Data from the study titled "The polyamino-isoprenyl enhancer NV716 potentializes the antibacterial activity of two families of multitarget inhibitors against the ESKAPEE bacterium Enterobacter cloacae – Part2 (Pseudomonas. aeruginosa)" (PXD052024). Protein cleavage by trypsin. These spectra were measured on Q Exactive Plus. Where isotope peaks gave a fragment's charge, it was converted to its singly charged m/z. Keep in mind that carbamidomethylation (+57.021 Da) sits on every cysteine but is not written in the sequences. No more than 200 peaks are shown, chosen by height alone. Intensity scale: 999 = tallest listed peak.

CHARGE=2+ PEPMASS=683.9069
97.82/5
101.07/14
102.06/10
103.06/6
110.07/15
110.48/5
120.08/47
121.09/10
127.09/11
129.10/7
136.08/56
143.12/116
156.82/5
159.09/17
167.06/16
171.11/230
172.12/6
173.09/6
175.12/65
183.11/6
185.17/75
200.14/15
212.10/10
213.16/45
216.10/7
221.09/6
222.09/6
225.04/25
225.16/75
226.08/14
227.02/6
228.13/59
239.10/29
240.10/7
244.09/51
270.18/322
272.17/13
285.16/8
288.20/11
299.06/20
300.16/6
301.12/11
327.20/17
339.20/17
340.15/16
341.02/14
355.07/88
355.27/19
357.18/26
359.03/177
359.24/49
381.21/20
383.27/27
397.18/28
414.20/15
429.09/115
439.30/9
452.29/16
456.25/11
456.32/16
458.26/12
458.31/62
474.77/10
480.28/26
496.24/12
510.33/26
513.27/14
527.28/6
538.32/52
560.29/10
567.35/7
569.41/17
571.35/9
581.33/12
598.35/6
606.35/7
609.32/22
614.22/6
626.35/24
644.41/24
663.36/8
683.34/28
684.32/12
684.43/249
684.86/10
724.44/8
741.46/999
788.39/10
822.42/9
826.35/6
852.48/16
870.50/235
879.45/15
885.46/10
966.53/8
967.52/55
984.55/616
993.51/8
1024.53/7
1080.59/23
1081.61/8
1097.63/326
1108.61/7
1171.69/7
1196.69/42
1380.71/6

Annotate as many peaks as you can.
- y1 +R, 175.12
- y2 +I, 288.20
- y3 +A, 359.24
- y4 +V, 458.31
- y6 +SV, 644.41
- y7 +P, 741.46
- y8 +E, 870.50
- y9 +N, 984.55
- y10 +L, 1097.63
- y11 +V, 1196.69
- b2 +GI, 171.11
- b3 +V, 270.18
- b4 +L, 383.27
- b6 +NE, 626.35
- y7-NH3, 724.44
- y9-H2O, 966.53
- y9-NH3, 967.52
- b5-NH3, 480.28
- b6-NH3, 609.32
- a2, 143.12
- a4, 355.27
- a6, 598.35
- int. IV-CO, 185.17
- int. LN-CO, 200.14
- int. IV, 213.16
- int. NE-CO, 216.10
- int. NE-H2O, 226.08
- int. LN, 228.13
- int. NE, 244.09
- int. VLN, 327.20
- int. LNE, 357.18
- int. VLNE, 456.25
- int. PSVVAI, 567.35
- imm(E), 102.06
- b2 isotope, 172.12

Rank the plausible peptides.
GIVLNEPSVVAIR - confident

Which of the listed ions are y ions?
y1, y2, y3, y4, y6, y7, y8, y9, y10 and y11.